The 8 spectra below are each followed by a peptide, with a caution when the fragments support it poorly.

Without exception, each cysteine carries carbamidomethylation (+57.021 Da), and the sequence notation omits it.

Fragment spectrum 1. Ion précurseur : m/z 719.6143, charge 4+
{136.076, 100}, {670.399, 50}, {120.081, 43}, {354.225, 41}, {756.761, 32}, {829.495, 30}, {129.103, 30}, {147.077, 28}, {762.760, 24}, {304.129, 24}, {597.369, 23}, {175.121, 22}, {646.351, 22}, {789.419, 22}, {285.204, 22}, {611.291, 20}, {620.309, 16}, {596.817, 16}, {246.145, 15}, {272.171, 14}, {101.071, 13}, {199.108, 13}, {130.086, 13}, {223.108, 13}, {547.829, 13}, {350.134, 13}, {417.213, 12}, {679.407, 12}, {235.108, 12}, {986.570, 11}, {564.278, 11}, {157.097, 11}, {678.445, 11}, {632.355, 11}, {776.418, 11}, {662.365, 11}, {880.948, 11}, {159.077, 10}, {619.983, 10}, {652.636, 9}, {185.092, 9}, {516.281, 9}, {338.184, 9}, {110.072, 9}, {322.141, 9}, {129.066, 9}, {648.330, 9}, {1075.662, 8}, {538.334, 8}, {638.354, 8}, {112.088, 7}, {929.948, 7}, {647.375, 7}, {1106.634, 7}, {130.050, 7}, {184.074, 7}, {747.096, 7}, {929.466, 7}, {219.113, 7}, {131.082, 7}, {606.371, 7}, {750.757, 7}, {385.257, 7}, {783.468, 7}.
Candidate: ASYADPGSGRSS(ph)PGPLAVPSRPVTPTLR as its M+2 isotope
Match probability: 0.55
Competing matches: ASYADPGS(ph)GRSSPGPLAVPSRPVTPTLR as its M+2 isotope, probability 0.10; ASYADPGSGRS(ph)SPGPLAVPSRPVTPTLR as its M+2 isotope, probability 0.10
The doubt is over which residue is modified.
Ion assignments (first sequence): Imm-R-NH3 (112.088), a2 (131.082), Imm-Y (136.076), b2 (159.077), y1 (175.121), b3-H2O (304.129), b3 (322.141), int. YAD (350.134), y7 (783.468), y23+++ (789.419), y16++ (829.495), y10-NH3 (1106.634)

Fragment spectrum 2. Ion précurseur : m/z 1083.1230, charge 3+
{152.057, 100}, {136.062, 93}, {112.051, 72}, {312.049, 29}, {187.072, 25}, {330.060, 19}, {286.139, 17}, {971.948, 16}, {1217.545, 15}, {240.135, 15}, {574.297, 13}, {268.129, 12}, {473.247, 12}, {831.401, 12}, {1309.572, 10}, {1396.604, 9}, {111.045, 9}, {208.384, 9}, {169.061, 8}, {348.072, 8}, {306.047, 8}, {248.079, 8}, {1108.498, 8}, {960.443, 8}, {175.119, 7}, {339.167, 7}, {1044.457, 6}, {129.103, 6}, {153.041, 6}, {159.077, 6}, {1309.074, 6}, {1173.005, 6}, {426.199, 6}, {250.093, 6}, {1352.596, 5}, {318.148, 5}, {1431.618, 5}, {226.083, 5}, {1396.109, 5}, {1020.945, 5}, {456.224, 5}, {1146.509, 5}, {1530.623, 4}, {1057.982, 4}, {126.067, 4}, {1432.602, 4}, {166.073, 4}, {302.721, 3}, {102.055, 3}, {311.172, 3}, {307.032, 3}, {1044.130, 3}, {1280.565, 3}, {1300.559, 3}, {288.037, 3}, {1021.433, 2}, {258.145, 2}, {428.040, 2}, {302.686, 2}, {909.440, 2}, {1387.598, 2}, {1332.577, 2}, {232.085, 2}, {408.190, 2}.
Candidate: EGVASSGSQETGDAGRKS(ph)EDAGEEGAETPNSR as its M+2 isotope
Match probability: 0.99
PTMs: phosphorylation on S18 | Theoretical neutral mass: 3244.3389 Da
Ion assignments: a1 (102.055), a2 (159.077), b2-H2O (169.061), y1 (175.119), b2 (187.072), a3 (258.145), b3-H2O (268.129), b3 (286.139), b4-H2O (339.167), b5-H2O (426.199), y4-NH3 (456.224), y4 (473.247), y5 (574.297), y8 (831.401), y9 (960.443), y19-H3PO4++ (971.948), y19++ (1020.945), y21-H3PO4++ (1057.982), y22-H3PO4++ (1108.498), y11 (1146.509), y12 (1217.545), y25-H3PO4++ (1280.565), y26-H3PO4++ (1309.074), y26-H3PO4++ 13C (1309.572), y13 (1332.577), y27-H3PO4++ (1352.596), y28-H3PO4++ (1396.109), y28-H3PO4++ 13C (1396.604), y29-H3PO4++ (1431.618), y15-H3PO4 (1530.623)

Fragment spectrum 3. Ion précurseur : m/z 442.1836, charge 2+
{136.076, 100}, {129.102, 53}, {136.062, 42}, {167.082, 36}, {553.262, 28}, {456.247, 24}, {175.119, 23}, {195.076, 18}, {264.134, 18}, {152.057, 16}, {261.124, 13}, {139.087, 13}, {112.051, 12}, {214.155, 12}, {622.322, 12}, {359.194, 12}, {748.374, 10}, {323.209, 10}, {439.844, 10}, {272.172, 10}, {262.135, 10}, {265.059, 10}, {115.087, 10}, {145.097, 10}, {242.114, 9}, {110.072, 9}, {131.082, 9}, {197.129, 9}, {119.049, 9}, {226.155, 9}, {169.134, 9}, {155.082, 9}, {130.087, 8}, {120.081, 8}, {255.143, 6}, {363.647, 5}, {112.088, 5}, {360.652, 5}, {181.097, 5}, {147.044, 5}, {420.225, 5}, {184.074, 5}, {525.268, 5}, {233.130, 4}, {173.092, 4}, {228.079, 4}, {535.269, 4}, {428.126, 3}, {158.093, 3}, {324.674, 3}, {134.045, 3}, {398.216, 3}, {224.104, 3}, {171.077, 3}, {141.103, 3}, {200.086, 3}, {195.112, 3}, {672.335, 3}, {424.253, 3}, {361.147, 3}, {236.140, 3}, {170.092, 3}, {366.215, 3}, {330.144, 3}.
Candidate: YPS(ph)PPKD
Match probability: 0.85
PTMs: phosphorylation on S3 | Theoretical neutral mass: 882.3525 Da
Ion assignments: y1 (134.045), Imm-Y (136.076), a2 (233.130), b2 (261.124), int. PPK (323.209), b3-H3PO4 (330.144), y3 (359.194), y6++ (360.652), b3 (428.126), y4 (456.247), y5-H3PO4 (525.268), y6-H3PO4 (622.322)

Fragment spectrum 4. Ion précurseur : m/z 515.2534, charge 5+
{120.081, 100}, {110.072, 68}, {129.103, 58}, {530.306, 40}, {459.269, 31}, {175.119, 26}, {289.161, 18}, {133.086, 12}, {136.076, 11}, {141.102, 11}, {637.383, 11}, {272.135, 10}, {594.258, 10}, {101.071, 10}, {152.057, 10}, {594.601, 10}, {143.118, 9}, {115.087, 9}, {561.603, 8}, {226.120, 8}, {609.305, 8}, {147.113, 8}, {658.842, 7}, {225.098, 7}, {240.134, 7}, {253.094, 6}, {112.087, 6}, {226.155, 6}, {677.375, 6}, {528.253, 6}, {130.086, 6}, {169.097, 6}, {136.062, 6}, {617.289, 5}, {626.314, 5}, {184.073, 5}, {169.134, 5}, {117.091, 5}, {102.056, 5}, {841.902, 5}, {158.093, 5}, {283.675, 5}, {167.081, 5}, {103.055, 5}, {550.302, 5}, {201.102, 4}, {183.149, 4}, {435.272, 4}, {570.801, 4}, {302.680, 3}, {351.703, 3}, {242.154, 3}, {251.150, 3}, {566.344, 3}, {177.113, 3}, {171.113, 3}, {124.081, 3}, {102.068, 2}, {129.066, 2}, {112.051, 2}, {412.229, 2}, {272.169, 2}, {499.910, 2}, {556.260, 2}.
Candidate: APSRPKTSGS(ph)DIHHDNLFAGINR as its M+2 isotope
Match probability: 0.40
Competing matches: APSRPKTS(ph)GSDIHHDNLFAGINR as its M+2 isotope, probability 0.35; APSRPKT(ph)SGSDIHHDNLFAGINR as its M+2 isotope, probability 0.25
The doubt is over which residue is modified.
Ion assignments (first sequence): int. AG-CO (101.071), Imm-H (110.072), Imm-R-NH3 (112.087), Imm-F (120.081), int. AG (129.066), a2 (141.102), int. GI-CO (143.118), y1-NH3 (158.093), b2 (169.097), int. GI (171.113), y1 (175.119), int. HD-CO (225.098), int. PK (226.155), int. IH (251.150), int. HD (253.094), y2-NH3 (272.135), y2 (289.161), b4 (412.229), y4 (459.269), y5 (530.306), b15+++ (556.260), int. PSRPK (566.344), b16+++ (594.258), b6 (637.383), b13-H3PO4++ (658.842), y6 (677.375), b16-H3PO4++ (841.902)

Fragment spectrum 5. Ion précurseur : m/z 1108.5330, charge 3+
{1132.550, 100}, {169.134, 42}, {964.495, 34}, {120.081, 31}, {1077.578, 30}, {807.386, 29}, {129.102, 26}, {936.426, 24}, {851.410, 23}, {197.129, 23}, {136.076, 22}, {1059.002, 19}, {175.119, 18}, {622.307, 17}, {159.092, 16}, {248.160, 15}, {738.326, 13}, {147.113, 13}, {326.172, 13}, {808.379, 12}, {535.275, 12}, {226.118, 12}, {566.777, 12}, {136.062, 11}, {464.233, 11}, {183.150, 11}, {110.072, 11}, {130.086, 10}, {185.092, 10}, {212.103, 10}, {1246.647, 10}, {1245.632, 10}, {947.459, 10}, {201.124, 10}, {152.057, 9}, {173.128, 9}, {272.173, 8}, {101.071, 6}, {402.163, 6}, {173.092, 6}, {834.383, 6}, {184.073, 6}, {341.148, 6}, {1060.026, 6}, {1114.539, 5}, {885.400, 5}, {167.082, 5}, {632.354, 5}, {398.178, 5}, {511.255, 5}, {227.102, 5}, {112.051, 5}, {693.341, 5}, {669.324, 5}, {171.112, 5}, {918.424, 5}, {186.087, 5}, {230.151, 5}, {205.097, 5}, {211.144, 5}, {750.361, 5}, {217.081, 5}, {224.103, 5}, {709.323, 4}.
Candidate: AT(ph)WGPNELLITTANDEASLIPVEGGASASETK as its M+1 isotope
Match probability: 0.95
PTMs: phosphorylation on T2 | Theoretical neutral mass: 3321.5654 Da
Ion assignments: y1-H2O (129.102), y1-NH3 (130.086), y1 (147.113), Imm-W (159.092), int. PV-CO (169.134), int. TA (173.092), int. SL-CO (173.128), int. IP-CO (183.150), int. AN (186.087), int. PV (197.129), int. SL (201.124), int. IP (211.144), int. PN (212.103), int. SE (217.081), y2-H2O (230.151), y2 (248.160), int. PVE (326.172), int. PNE (341.148), b4-H3PO4 (398.178), int. TAND (402.163), y4 (464.233), y5 (535.275), y12++ (566.777), y6 (622.307), y7 (693.341), b7-H3PO4 (738.326), y8 (750.361), y9 (807.386), b8-H3PO4 (851.410), y10-H2O (918.424), y10 (936.426), b9-H3PO4 (964.495), b10-H3PO4 (1077.578), y12-H2O (1114.539), y12 (1132.550), y13 (1245.632)

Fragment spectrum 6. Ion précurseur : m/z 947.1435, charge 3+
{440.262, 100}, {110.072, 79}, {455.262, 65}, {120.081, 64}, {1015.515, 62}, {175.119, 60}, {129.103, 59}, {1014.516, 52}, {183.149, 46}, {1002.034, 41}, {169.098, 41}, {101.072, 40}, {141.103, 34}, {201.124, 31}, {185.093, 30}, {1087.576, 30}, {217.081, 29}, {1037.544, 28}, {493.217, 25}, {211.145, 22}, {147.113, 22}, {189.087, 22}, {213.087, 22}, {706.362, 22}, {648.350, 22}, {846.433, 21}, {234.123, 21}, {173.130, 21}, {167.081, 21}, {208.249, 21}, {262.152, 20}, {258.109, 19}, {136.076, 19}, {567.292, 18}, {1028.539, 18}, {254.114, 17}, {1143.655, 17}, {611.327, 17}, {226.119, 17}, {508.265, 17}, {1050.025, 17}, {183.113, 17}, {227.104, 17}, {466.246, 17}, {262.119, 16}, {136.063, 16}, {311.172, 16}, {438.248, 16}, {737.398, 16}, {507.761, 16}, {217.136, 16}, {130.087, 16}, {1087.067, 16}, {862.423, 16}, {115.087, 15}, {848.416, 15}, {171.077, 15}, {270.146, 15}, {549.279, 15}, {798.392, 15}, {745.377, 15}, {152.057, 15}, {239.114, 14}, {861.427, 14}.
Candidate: LSQHTVAPSVGAQELPSFGAPRS(ph)PPAR as its M+2 isotope
Match probability: 0.80
Competing matches: LSQHTVAPSVGAQELPS(ph)FGAPRSPPAR as its M+2 isotope, probability 0.10
The doubt is over which residue is modified.
Ion assignments (first sequence): Imm-Q (101.072), Imm-H (110.072), Imm-F (120.081), a2 (173.130), y1 (175.119), b2-H2O (183.113), b2 (201.124), int. GAP (226.119), b3-H2O (311.172), a4 (438.248), y4 (440.262), b4 (466.246), b5-H2O (549.279), b5 (567.292), y12-H3PO4++ (611.327), b6-H2O (648.350), b7 (737.398), y20-H3PO4++ (1002.034), y22-H3PO4++ (1087.067), y22-H3PO4++ 13C (1087.576)

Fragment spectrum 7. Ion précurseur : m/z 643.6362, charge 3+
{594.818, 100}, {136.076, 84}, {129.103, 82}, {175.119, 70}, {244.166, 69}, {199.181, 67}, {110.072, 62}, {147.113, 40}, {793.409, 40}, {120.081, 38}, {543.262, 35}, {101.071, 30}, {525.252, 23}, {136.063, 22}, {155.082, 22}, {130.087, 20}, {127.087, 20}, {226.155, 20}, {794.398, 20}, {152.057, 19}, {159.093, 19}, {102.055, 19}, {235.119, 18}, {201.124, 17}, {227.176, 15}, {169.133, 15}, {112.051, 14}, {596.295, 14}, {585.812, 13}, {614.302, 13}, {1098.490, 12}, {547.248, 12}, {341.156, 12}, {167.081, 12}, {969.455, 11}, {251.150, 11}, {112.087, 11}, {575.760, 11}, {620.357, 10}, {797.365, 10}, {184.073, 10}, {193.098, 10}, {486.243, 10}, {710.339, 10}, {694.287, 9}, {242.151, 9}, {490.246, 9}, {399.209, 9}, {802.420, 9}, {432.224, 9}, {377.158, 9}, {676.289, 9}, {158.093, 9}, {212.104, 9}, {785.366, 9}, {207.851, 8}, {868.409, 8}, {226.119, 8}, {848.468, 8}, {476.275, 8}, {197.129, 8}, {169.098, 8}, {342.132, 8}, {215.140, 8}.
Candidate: LLQQHLETAS(ph)NAGSSHR
Match probability: 0.95
PTMs: phosphorylation on S10 | Theoretical neutral mass: 1927.8902 Da
Ion assignments: Imm-Q (101.071), Imm-E (102.055), Imm-H (110.072), Imm-R-NH3 (112.087), y1-NH3 (158.093), y1 (175.119), a2 (199.181), b2 (227.176), y3 (399.209), y4 (486.243), y5-H2O (525.252), y5 (543.262), y6-H2O (596.295), y6 (614.302), b5 (620.357), y7-H2O (710.339), y8-H3PO4 (797.365), y9-H3PO4 (868.409), y10-H3PO4 (969.455), y11-H3PO4 (1098.490)

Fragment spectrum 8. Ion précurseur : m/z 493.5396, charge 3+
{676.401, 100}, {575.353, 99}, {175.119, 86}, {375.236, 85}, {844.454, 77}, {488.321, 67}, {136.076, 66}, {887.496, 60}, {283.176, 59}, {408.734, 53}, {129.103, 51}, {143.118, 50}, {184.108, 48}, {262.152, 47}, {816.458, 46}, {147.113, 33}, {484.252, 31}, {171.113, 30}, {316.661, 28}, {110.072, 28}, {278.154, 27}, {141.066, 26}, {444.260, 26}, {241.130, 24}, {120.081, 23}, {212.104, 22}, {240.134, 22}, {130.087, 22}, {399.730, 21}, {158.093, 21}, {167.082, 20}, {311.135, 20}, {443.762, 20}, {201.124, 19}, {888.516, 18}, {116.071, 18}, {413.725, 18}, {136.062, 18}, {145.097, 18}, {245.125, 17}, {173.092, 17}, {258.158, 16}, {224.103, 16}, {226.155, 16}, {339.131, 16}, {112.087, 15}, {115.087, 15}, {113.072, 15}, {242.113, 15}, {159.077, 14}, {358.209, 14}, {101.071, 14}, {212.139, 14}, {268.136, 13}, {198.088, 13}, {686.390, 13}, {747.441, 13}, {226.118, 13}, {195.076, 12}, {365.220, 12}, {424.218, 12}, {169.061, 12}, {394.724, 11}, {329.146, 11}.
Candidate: TRPEY(ph)GSDVDMK as its M+1 isotope
Match probability: 0.55
Competing matches: TRPEYGS(ph)DVDMK as its M+1 isotope, probability 0.15
The doubt is over which residue is modified.
Ion assignments (first sequence): Imm-R-NH3 (112.087), y1-H2O (129.103), y1-NH3 (130.087), Imm-Y (136.076), y1 (147.113), b2-NH3 (241.130), b2 (258.158), y2 (278.154), b4 (484.252)

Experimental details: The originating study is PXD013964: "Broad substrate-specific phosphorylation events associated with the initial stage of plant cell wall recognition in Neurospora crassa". The sample was taken from Neurospora crassa. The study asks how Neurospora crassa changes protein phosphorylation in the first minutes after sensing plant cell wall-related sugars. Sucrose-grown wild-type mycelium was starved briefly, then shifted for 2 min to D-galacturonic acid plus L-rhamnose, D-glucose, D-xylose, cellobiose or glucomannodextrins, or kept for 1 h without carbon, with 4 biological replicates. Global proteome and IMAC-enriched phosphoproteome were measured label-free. Proteolysis was carried out with trypsin. The measurements were made on Q Exactive.